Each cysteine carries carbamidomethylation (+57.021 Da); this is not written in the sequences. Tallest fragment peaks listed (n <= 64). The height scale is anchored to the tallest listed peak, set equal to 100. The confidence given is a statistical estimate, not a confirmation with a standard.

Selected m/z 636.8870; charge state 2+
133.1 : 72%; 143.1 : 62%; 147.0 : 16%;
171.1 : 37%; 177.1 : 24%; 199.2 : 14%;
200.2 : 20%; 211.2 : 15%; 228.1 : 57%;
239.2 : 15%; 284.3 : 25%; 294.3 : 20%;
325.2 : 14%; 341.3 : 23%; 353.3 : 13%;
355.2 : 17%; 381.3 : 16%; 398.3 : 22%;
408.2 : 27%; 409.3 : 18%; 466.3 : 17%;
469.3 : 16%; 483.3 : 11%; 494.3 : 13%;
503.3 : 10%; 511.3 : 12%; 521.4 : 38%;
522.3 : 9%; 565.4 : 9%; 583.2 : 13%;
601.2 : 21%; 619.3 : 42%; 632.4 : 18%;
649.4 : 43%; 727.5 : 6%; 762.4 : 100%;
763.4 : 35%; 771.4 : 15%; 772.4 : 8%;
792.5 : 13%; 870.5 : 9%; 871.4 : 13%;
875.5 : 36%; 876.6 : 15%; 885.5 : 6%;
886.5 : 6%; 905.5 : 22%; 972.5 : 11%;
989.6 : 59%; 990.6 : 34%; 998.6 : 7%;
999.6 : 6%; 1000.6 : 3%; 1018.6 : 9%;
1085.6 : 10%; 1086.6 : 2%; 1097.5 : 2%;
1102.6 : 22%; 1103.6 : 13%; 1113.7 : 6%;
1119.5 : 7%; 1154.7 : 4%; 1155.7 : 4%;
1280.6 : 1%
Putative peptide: GILNILQLNFK - firm, 99%
PTMs: none
Elemental formula: C60H101N15O15
Mass error: -0.6 ppm
Share of listed intensity explained: 57%
Cleavages seen: 9 of 10
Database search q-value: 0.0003
Protein match: Vitellogenin 2 (vtg2, Q1MTC4)
Position in protein: 135-145
Species: Danio rerio
Precursor neutral mass: 1271.759 Da
Residues whose order the peaks leave open: G1-I2
Fragment ions:
133.1 : 72% = unknown; 143.1 : 62% = a(2); 147.0 : 16% = y(1);
171.1 : 37% = b(2); 177.1 : 24% = unknown; 199.2 : 14% = unknown;
200.2 : 20% = unknown; 211.2 : 15% = unknown; 228.1 : 57% = unknown;
239.2 : 15% = unknown; 284.3 : 25% = b(3); 294.3 : 20% = y(2);
325.2 : 14% = y(5) 2+; 341.3 : 23% = unknown; 353.3 : 13% = unknown;
355.2 : 17% = unknown; 381.3 : 16% = b(4)-NH3; 398.3 : 22% = b(4);
408.2 : 27% = y(3); 409.3 : 18% = unknown; 466.3 : 17% = unknown;
469.3 : 16% = unknown; 483.3 : 11% = a(5); 494.3 : 13% = b(5)-NH3;
503.3 : 10% = y(4)-H2O; 511.3 : 12% = b(5); 521.4 : 38% = y(4);
522.3 : 9% = y(4) 13C; 565.4 : 9% = unknown; 583.2 : 13% = unknown;
601.2 : 21% = unknown; 619.3 : 42% = unknown; 632.4 : 18% = y(5)-NH3;
649.4 : 43% = y(5); 727.5 : 6% = unknown; 762.4 : 100% = y(6);
763.4 : 35% = y(6) 13C; 771.4 : 15% = unknown; 772.4 : 8% = unknown;
792.5 : 13% = unknown; 870.5 : 9% = unknown; 871.4 : 13% = unknown;
875.5 : 36% = y(7); 876.6 : 15% = y(7) 13C; 885.5 : 6% = unknown;
886.5 : 6% = unknown; 905.5 : 22% = unknown; 972.5 : 11% = y(8)-NH3;
989.6 : 59% = y(8); 990.6 : 34% = y(8) 13C; 998.6 : 7% = unknown;
999.6 : 6% = unknown; 1000.6 : 3% = unknown; 1018.6 : 9% = unknown;
1085.6 : 10% = y(9)-NH3; 1086.6 : 2% = y(9)-NH3 13C; 1097.5 : 2% = unknown;
1102.6 : 22% = y(9); 1103.6 : 13% = y(9) 13C; 1113.7 : 6% = unknown;
1119.5 : 7% = unknown; 1154.7 : 4% = unknown; 1155.7 : 4% = unknown;
1280.6 : 1% = unknown

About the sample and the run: In terms of species, the sample is from Danio rerio. Conditions of this sample: material: extracellular vesicles. The protease here was trypsin. The instrument in this experiment was LTQ Orbitrap; ions were fragmented by HCD. Fragment masses are of low resolution, good to about 0.5 m/z.